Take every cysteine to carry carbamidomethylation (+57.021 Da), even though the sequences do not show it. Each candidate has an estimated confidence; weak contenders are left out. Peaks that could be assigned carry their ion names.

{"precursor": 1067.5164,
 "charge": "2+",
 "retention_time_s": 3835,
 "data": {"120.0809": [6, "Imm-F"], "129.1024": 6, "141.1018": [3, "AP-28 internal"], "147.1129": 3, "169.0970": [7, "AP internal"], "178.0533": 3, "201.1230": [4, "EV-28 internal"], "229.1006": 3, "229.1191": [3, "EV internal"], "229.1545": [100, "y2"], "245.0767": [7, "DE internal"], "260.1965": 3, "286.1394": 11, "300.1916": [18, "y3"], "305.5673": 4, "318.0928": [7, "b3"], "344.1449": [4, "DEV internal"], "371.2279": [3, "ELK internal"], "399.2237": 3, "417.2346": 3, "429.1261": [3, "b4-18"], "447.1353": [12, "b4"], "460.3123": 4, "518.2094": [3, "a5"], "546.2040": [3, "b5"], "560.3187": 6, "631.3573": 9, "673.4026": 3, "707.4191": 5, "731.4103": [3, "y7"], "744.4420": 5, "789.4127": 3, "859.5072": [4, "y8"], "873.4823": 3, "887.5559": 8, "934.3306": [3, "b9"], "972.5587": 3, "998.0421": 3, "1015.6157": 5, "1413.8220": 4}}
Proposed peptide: SDDEVDDSAVELKQFGVAPL
Match confidence: 90%
Modified residues: none | Molecular formula: C92H144N22O36 | Explained intensity: 66% | Bond coverage: 8 of 19 | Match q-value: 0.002 | Source protein: Collagen alpha-3(VI) chain (Col6a3, E9PWQ3) | Position in protein: 1345-1364 | Neutral mass: 2133.018 Da | Cleavage: one end was not made by the enzyme | Residues whose order the peaks leave open: S1-D3, D6-A9, V10-L12, Q14-V17, P19-L20

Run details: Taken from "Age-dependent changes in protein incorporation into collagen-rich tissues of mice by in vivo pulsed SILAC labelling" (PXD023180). The sample derives from Mus musculus. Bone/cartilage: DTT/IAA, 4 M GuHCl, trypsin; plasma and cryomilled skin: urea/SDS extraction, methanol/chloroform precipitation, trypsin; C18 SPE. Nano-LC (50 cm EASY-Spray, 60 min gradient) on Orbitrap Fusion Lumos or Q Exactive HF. The sample: treatment: pulsed SILAC heavy lysine diet. Enzyme: trypsin. Fragmentation | HCD.